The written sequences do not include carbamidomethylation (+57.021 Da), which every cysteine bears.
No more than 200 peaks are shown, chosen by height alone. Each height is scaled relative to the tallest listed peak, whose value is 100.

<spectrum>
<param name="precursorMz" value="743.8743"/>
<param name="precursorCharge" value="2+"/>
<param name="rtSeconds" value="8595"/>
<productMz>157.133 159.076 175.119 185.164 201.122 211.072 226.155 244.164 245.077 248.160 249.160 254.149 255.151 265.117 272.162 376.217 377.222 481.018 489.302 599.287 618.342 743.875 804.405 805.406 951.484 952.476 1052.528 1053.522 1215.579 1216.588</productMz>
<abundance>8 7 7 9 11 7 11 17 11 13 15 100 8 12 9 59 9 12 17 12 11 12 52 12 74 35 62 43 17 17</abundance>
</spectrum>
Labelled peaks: y2 (248.160) | y4 (376.217) | y5 (489.302) | y6 (618.342) | y8 (804.405) | y9 (951.484) | y10 (1052.528) | y11 (1215.579) | b2 (159.076) | b3 (272.162) | y11-H2O(2+) (599.287) | b3-H2O (254.149) | a3 (244.164) | p(2+) (743.875) | internal DE (245.077) | internal YT (265.117) | b3-H2O 13C (255.151) | y4 13C (377.222) | y8 13C (805.406) | y10 13C (1053.522) | y11 13C (1216.588)
Ranking: {"GTLYTFADEIGATK": "99%"}
Modifications: none | Elemental formula: C67H103N15O23 | Theoretical neutral mass: 1485.7351 Da | Mass error: -0.7 ppm | Explained intensity: 83% | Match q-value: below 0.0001 | Protein's organism: Pseudomonas aeruginosa | Order not shown by the fragments: G1-T2, A7-D8, G11-A12, T13-K14

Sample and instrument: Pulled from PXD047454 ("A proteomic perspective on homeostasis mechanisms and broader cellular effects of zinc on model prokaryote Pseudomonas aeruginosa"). This one is from Pseudomonas aeruginosa PAO1. Sample details: material: cells; medium: M9 minimal medium; time: 16 h (mid-log phase). Proteolysis: trypsin. Source instrument: Q Exactive.